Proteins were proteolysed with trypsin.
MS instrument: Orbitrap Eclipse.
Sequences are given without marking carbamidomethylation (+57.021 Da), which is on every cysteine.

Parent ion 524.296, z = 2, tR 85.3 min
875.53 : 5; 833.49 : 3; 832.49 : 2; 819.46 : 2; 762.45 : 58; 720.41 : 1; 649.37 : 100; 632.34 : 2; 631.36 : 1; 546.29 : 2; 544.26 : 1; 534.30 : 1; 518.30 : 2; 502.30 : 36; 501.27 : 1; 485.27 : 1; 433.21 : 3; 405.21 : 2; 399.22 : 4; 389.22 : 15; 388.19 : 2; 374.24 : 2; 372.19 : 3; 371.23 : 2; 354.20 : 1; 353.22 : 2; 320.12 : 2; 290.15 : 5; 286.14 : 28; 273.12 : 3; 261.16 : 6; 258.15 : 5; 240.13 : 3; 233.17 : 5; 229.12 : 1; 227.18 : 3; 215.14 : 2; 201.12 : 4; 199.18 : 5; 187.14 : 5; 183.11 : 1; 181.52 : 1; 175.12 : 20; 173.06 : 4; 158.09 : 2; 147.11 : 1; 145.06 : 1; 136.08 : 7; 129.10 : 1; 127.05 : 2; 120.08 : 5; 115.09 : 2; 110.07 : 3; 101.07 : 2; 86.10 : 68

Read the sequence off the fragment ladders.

The neutral mass is 1046.577 Da for the 2+ precursor at m/z 524.296.

Reading the y ions from the C-terminus, with water plus a proton (19.018) as the start:
y1 175.12: +156.10 = R
y2 290.15: +115.03 = D
y3 389.22: +99.07 = V
y4 502.30: +113.08 = L/I
y5 649.37: +147.07 = F
y6 762.45: +113.08 = L/I
y7 875.53: +113.08 = L/I
Whole peptide (MH+) minus the last y ion: 172.05 = a gap that fits D + G (order open)

We read the b series from the N-terminus, starting from a proton (1.007):
b2 173.06: +172.05 = a gap that fits D + G (order open)
b3 286.14: +113.08 = L/I
b4 399.22: +113.08 = L/I
b5 546.29: +147.07 = F

Reading, N- to C-terminus: (172.05 Da)LLFLVDR (unresolved stretches are given as masses). Read L as L or I.

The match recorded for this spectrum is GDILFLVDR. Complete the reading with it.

172.05: GD, 172.048 by calculation
Whole peptide: calculated 1046.576 Da, measured 1046.577.

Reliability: 0.99
Annotated peaks:
Imm-L/I: 86.10
Imm-F: 120.08
a(2): 145.06
y(1)-17: 158.09
b(2): 173.06
y(1): 175.12
IL-28 internal: 199.18
DI-28 internal: 201.12
IL internal: 227.18
DI internal: 229.12
LF-28 internal: 233.17
a(3): 258.15
LF internal: 261.16
y(2)-17: 273.12
b(3): 286.14
y(2): 290.15
a(4): 371.23
y(3)-17: 372.19
ILF internal: 374.24
y(3): 389.22
b(4): 399.22
y(4)-17: 485.27
y(4): 502.30
a(5): 518.30
b(5): 546.29
y(5)-18: 631.36
y(5)-17: 632.34
y(5): 649.37
y(6): 762.45
y(7): 875.53